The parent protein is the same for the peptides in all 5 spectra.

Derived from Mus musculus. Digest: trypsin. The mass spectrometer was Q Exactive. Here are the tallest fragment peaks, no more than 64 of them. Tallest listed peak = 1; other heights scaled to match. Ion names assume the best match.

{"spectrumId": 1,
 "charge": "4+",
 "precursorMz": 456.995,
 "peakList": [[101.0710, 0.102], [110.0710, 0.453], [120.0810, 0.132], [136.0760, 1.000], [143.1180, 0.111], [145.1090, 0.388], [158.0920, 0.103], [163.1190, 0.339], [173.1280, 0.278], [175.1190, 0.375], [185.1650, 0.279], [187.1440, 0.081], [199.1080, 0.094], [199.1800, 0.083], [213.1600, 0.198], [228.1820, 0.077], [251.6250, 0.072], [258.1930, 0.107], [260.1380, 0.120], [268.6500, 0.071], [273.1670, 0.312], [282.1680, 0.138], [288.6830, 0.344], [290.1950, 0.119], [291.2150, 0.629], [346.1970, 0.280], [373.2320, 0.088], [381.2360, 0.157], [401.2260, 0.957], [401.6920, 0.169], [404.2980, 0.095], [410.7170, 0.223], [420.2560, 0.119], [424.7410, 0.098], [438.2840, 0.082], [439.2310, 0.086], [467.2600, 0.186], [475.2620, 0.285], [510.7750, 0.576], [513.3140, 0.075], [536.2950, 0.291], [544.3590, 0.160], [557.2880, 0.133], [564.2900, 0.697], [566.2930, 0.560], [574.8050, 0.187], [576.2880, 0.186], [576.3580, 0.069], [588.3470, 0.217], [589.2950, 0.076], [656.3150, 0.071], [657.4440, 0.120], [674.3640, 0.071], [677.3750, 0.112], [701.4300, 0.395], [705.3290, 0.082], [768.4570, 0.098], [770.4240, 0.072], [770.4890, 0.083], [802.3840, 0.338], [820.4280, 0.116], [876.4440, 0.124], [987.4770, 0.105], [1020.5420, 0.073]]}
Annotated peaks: [(291.22, "y1"), (420.26, "y2"), (576.36, "y3"), (288.68, "y3^2+"), (346.20, "y4^2+"), (820.43, "y5"), (410.72, "y5^2+"), (467.26, "y6^2+"), (1020.54, "y7"), (510.78, "y7^2+"), (574.81, "y8^2+"), (273.17, "b1"), (401.23, "b2"), (564.29, "b3"), (677.38, "b4"), (674.36, "y4-NH3"), (566.29, "y8-NH3^2+"), (373.23, "a2"), (536.30, "a3"), (101.07, "Imm-Q"), (136.08, "Imm-Y"), (145.11, "cleaved tag")]
Peptide candidates: {"[iTRAQ4plex]-QQYLQSIEDREK[iTRAQ4plex]": 0.99}

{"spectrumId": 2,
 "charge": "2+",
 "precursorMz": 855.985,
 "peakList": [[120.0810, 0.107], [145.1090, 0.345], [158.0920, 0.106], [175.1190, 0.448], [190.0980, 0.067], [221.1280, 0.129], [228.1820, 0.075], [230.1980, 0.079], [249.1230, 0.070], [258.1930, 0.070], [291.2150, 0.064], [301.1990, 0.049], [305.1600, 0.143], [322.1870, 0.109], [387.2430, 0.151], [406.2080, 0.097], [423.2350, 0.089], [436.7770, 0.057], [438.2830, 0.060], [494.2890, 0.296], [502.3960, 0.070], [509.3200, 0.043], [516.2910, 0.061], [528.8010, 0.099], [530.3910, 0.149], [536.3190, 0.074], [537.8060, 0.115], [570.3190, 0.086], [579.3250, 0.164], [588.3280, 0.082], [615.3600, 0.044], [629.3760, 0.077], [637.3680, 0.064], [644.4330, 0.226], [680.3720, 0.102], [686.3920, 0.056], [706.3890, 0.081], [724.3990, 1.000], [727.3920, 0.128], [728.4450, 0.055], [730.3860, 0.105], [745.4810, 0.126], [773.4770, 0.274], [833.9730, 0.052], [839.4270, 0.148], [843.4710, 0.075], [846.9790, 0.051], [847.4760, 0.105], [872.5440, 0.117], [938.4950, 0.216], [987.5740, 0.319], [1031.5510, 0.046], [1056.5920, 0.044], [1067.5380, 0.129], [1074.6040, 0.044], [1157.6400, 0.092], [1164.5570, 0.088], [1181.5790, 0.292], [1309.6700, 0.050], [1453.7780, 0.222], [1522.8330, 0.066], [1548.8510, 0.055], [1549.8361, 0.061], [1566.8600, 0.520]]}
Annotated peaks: [(175.12, "y1"), (322.19, "y2"), (423.24, "y3"), (536.32, "y4"), (637.37, "y5"), (724.40, "y6"), (839.43, "y7"), (938.50, "y8"), (1067.54, "y9"), (1181.58, "y10"), (1453.78, "y11"), (727.39, "y11^2+"), (258.19, "b1"), (530.39, "b2"), (644.43, "b3"), (773.48, "b4"), (872.54, "b5"), (987.57, "b6"), (494.29, "b6^2+"), (1074.60, "b7"), (537.81, "b7^2+"), (588.33, "b8^2+"), (158.09, "y1-NH3"), (305.16, "y2-NH3"), (406.21, "y3-NH3"), (706.39, "y6-H2O"), (1164.56, "y10-NH3"), (1056.59, "b7-H2O"), (528.80, "b7-H2O^2+"), (1157.64, "b8-H2O"), (579.33, "b8-H2O^2+"), (686.39, "b10-H2O^2+"), (230.20, "a1"), (502.40, "a2"), (745.48, "a4"), (846.98, "precursor-H2O^2+"), (847.48, "precursor-NH3^2+"), (221.13, "internal TF-CO"), (249.12, "internal TF"), (516.29, "internal K[iTRAQ4plex]NE"), (615.36, "internal K[iTRAQ4plex]NEV"), (120.08, "Imm-F"), (145.11, "cleaved tag")]
Peptide candidates: {"[iTRAQ4plex]-IK[iTRAQ4plex]NEVDSTLTFR": 0.99}

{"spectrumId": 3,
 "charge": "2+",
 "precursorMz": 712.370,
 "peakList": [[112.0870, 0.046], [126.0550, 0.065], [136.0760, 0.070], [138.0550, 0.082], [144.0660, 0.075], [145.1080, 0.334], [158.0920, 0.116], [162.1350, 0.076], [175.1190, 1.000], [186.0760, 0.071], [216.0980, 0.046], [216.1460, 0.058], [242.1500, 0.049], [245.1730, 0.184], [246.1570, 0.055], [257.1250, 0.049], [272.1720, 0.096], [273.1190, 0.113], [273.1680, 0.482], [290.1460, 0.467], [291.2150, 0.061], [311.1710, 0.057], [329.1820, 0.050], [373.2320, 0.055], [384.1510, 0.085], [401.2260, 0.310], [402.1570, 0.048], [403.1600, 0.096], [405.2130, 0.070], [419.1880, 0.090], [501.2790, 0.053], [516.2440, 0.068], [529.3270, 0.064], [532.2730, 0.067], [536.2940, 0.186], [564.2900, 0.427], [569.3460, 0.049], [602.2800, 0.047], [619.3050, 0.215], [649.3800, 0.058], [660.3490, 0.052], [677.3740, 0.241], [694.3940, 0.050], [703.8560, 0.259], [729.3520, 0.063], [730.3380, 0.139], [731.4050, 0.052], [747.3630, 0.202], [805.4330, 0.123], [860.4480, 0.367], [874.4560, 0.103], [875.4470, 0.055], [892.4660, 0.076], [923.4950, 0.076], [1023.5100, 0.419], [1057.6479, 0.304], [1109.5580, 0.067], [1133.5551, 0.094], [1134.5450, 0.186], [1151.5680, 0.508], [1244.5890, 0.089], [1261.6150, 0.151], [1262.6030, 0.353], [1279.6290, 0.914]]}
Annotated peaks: [(175.12, "y1"), (290.15, "y2"), (419.19, "y3"), (532.27, "y4"), (619.31, "y5"), (747.36, "y6"), (860.45, "y7"), (1023.51, "y8"), (1151.57, "y9"), (273.17, "b1"), (401.23, "b2"), (564.29, "b3"), (677.37, "b4"), (805.43, "b5"), (892.47, "b6"), (158.09, "y1-NH3"), (273.12, "y2-NH3"), (602.28, "y5-NH3"), (729.35, "y6-H2O"), (730.34, "y6-NH3"), (1133.56, "y9-H2O"), (1134.55, "y9-NH3"), (660.35, "b4-NH3"), (874.46, "b6-H2O"), (245.17, "a1"), (373.23, "a2"), (536.29, "a3"), (649.38, "a4"), (703.86, "precursor-NH3^2+"), (216.10, "internal QS"), (242.15, "internal LQ"), (311.17, "internal LQS-H2O"), (329.18, "internal LQS"), (405.21, "internal QYL"), (112.09, "Imm-R-NH3"), (136.08, "Imm-Y"), (145.11, "cleaved tag")]
Peptide candidates: {"[iTRAQ4plex]-QQYLQSIEDR": 0.99}

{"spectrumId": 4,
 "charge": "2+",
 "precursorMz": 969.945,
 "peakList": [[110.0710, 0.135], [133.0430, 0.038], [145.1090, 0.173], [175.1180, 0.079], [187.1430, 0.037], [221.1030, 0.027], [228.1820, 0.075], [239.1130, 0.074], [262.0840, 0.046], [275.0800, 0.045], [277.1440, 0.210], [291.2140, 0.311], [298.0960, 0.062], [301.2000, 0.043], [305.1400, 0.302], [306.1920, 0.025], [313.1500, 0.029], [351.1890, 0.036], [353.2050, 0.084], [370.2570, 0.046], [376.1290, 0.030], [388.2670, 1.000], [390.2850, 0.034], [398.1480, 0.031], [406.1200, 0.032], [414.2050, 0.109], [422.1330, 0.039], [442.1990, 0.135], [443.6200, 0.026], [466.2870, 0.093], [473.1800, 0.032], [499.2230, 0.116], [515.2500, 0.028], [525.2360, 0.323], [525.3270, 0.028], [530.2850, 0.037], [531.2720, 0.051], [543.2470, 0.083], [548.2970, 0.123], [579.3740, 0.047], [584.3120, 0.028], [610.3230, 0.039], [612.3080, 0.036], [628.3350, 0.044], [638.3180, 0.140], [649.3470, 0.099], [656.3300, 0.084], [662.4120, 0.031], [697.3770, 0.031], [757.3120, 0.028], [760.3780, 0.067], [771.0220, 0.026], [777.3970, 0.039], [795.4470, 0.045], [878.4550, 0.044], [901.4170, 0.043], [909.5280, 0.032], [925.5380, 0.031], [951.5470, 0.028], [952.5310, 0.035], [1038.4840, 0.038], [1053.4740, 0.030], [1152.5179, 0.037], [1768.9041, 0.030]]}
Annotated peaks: [(291.21, "y1"), (388.27, "y2"), (548.30, "y3"), (649.35, "y4"), (777.40, "y5"), (878.46, "y6"), (1038.48, "y7"), (1152.52, "y8"), (305.14, "b1"), (442.20, "b2"), (543.25, "b3"), (656.33, "b4"), (901.42, "b6"), (370.26, "y2-H2O"), (530.29, "y3-H2O"), (531.27, "y3-NH3"), (760.38, "y5-NH3"), (525.24, "b3-H2O"), (638.32, "b4-H2O"), (277.14, "a1"), (414.21, "a2"), (515.25, "a3"), (628.34, "a4"), (221.10, "internal HT-H2O"), (239.11, "internal HT"), (262.08, "internal C[Carbamidomethyl]T"), (275.08, "internal NC[Carbamidomethyl]"), (376.13, "internal NC[Carbamidomethyl]T"), (406.12, "internal MNC[Carbamidomethyl]"), (110.07, "Imm-H"), (133.04, "Imm-C(cam)"), (145.11, "cleaved tag")]
Peptide candidates: {"[iTRAQ4plex]-C[Carbamidomethyl]HTIMNC[Carbamidomethyl]TQTC[Carbamidomethyl]PK[iTRAQ4plex]": 0.99}

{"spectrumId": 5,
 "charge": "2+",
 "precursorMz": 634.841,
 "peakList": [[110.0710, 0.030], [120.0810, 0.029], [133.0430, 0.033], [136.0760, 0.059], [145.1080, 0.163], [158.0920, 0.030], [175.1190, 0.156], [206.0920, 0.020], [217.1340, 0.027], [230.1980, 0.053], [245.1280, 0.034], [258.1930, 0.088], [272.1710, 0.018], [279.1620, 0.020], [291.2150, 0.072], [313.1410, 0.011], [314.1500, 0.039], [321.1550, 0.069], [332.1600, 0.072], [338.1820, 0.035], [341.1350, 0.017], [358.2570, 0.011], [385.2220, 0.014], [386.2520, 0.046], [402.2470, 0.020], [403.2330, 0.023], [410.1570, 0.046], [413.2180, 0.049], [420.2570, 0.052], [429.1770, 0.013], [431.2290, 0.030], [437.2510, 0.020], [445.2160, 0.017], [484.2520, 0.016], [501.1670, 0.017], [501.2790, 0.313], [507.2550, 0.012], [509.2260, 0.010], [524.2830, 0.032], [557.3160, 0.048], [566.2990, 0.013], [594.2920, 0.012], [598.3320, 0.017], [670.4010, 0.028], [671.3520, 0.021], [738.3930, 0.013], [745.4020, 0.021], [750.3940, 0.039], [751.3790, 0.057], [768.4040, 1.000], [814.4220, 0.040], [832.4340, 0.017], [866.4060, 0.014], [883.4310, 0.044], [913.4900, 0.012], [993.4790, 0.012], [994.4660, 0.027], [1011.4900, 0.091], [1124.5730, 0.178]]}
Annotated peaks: [(175.12, "y1"), (338.18, "y2"), (437.25, "y3"), (524.28, "y4"), (671.35, "y5"), (768.40, "y6"), (883.43, "y7"), (1011.49, "y8"), (258.19, "b1"), (386.25, "b2"), (501.28, "b3"), (598.33, "b4"), (745.40, "b5"), (832.43, "b6"), (158.09, "y1-NH3"), (321.16, "y2-NH3"), (507.26, "y4-NH3"), (750.39, "y6-H2O"), (751.38, "y6-NH3"), (866.41, "y7-NH3"), (993.48, "y8-H2O"), (994.47, "y8-NH3"), (484.25, "b3-NH3"), (814.42, "b6-H2O"), (913.49, "b7-H2O"), (230.20, "a1"), (358.26, "a2"), (217.13, "internal PF-CO"), (245.13, "internal PF"), (314.15, "internal PFS-H2O"), (332.16, "internal PFS"), (431.23, "internal PFSV"), (594.29, "internal PFSVY"), (120.08, "Imm-F"), (136.08, "Imm-Y"), (145.11, "cleaved tag")]
Peptide candidates: {"[iTRAQ4plex]-LQDPFSVYR": 0.99}

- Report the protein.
  Succinate dehydrogenase [ubiquinone] iron-sulfur subunit, mitochondrial (Sdhb, Q9CQA3).

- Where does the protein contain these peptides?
  IKNEVDSTLTFR (81-92), QQYLQSIEDR (170-179), QQYLQSIEDREK (170-181), LQDPFSVYR (236-244), CHTIMNCTQTCPK (245-257).

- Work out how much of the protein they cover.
  16% of the protein: 46 of 282 residues.